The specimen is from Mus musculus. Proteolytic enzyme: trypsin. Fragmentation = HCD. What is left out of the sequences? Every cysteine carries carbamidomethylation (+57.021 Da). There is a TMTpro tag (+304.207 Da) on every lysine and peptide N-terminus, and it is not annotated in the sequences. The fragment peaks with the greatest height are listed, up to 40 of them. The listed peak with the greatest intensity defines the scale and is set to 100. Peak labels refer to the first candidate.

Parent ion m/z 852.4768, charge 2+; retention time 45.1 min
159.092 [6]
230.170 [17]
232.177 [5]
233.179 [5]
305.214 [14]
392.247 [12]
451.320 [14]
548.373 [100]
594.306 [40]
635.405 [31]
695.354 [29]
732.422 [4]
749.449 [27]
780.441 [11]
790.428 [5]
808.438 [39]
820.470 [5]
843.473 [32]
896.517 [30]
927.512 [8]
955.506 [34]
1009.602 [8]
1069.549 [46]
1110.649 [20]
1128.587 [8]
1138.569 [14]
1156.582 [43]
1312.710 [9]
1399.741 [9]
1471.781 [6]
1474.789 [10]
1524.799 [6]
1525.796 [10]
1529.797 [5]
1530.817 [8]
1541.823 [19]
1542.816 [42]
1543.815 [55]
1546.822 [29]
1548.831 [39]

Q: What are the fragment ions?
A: y1 +K (451.32), y2 +P (548.37), y3 +S (635.41), y4 +N (749.45), y5 +F (896.52), y6 +L (1009.60), y7 +T (1110.65), y9 +SD (1312.71), b1 +S (392.25), b3 +SD (594.31), b4 +T (695.35), b5 +L (808.44), b6 +F (955.51), b7 +N (1069.55), b8 +S (1156.58), y4-17 (732.42), b5-18 (790.43), b8-18 (1138.57), a5 (780.44), a6 (927.51), a8 (1128.59), p-18(2+) (843.47), tag ion (305.21)

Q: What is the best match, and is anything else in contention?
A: SSDTLFNSPK
Confidence: 0.99
Could also be: nothing close

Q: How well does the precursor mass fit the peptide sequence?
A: A theoretical m/z of 852.4766 puts the error at +0.2 ppm.